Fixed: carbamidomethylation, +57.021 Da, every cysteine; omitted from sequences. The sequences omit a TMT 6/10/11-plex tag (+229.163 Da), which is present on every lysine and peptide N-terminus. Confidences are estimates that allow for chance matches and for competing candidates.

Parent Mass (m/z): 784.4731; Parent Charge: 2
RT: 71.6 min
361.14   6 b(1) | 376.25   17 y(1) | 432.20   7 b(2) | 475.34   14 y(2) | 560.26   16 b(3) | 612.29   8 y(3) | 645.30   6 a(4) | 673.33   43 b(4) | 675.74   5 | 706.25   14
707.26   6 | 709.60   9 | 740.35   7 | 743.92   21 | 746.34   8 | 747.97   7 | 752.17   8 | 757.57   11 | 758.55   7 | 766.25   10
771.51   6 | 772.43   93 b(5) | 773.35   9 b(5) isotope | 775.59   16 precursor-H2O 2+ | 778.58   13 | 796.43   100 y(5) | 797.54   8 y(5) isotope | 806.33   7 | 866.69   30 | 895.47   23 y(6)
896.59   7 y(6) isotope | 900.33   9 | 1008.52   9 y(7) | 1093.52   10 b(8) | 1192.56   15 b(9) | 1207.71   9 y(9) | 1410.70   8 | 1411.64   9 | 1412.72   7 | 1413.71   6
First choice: MAQLVPSHVK
Certainty: secure, 99%
Chemical formula: C65[13C]8H124N16[15N]2O17S
Theoretical neutral mass: 1566.9322 Da
Mass error: -0.3 ppm
Intensity explained: 67%
Bonds covered: 8 of 9
Protein: Epoxide hydrolase 1 (EPHX1, P07099)
Location: 235-244
Taxon: Homo sapiens
Neutral mass: 1566.932 Da
Termini: one end was not made by the enzyme

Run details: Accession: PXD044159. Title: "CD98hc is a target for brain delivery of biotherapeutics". Organism: Homo sapiens. Digestion enzyme: trypsin. The instrument was Orbitrap Fusion, and the fragmentation method was CID. MS2 resolution: low (0.5 m/z tolerance).